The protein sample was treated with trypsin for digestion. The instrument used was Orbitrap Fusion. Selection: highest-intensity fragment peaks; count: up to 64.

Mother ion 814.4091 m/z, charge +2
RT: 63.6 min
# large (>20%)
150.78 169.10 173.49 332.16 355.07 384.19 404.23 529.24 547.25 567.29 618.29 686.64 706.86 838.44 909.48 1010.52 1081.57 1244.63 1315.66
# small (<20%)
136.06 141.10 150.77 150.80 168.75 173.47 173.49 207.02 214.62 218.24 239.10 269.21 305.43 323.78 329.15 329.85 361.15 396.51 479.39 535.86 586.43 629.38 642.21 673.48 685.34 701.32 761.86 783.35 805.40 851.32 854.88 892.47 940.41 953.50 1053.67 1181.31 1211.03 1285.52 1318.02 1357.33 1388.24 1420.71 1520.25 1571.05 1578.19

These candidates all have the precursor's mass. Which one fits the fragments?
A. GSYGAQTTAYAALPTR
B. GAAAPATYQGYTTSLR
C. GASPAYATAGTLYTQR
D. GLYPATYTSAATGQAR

Chosen: C (GASPAYATAGTLYTQR).

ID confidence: 0.99
Ion assignments:
404.23,y(3)+
567.29,y(4)+
838.44,y(7)+
909.48,y(8)+
1010.52,y(9)+
1081.57,y(10)+
1244.63,y(11)+
1315.66,y(12)+
706.86,y(13)++
384.19,b(5)+
547.25,b(6)+
618.29,b(7)+
529.24,b(6)-H2O+
701.32,b(8)-H2O+
805.40,precursor-H2O++
141.10,int(PA-CO)
169.10,int(PA)
332.16,int(PAY)